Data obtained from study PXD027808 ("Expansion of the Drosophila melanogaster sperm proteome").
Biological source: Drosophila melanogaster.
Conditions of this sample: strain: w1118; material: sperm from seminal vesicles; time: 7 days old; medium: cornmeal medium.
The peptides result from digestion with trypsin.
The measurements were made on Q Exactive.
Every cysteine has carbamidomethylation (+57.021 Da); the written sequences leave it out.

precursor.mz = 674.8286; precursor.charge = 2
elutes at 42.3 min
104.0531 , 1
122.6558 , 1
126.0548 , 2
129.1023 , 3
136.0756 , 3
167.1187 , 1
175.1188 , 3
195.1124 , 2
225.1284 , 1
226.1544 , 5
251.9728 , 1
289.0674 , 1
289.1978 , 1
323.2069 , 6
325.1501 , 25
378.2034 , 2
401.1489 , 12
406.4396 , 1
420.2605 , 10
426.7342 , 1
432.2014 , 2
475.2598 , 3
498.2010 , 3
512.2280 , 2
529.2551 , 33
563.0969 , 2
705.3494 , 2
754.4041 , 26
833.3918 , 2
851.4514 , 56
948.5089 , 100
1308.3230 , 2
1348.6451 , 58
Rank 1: [-17.0265]-QTGMPPPKPPCR
Reliability: 99%
Molecular formula: C58H93N17O16S2 | Calculated monoisotopic mass: 1347.6428 Da | Precursor error: -0.1 ppm | Matched intensity: 86% | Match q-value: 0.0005 | Source protein: GH11706p (Dmel\CG14355, Q9VFM5) | Residues: 268-279 | Organism: Drosophila melanogaster | Observed mass: 1347.643 Da
Peak assignments: 104.05 = immonium M, 167.12 = int PP-CO, 175.12 = y1+, 195.11 = int PP, 226.15 = int PK, 323.21 = int PPK, 401.15 = b4+, 420.26 = int PPPK, 432.20 = y3+, 498.20 = b5+, 512.23 = y4-NH3+, 529.26 = y4+, 754.40 = y6+, 851.45 = y7+, 948.51 = y8+, 1348.65 = parent+